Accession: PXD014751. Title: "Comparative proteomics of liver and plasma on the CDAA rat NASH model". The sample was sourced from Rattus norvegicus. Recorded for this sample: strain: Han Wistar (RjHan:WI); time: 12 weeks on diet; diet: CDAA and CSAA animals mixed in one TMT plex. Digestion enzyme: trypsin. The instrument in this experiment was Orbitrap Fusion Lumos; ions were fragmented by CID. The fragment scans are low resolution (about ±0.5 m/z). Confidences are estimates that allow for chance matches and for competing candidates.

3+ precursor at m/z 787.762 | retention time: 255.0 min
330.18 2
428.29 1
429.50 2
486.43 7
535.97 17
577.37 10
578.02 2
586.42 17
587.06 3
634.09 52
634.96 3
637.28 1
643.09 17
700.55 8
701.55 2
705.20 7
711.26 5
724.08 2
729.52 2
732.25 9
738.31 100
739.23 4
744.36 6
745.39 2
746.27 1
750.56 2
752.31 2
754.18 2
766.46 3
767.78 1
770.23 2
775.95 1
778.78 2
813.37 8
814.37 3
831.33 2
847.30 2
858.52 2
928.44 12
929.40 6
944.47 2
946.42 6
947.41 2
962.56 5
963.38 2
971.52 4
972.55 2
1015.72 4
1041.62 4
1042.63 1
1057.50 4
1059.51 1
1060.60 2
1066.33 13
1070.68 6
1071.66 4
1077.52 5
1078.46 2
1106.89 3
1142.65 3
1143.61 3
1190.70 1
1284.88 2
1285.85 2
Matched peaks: y8 = 962.56, y9 +D = 1077.52, b7 = 971.52, b8 +V = 1070.68, b8 2+ = 535.97, b9 2+ +T = 586.42, b10 2+ +L = 643.09, b11 2+ +D = 700.55, b16 2+ = 1015.72, b17 2+ +T = 1066.33, y8-H2O = 944.47, b9-H2O 2+ = 577.37, b10-H2O 2+ = 634.09, y8 iso1 = 963.38, b7 iso1 = 972.55, b8 iso1 = 1071.66, y9 iso1 = 1078.46
Candidate peptides:
1. [+229.1629]-VVFGPELVTLDPEEQFTVL 90%
Modifications: a TMT 6/10/11-plex tag on the N-terminus; Molecular formula: C108[13C]4H174N21[15N]O33; Share of listed intensity explained: 40%; Source protein: Major vault protein (Mvp, Q62667); Position in protein: 480-498; Neutral mass: 2360.264 Da; Peptide ends: one end was not made by the enzyme; Order not fixed by the main ion series: V1-L7, P12-F16, V18-L19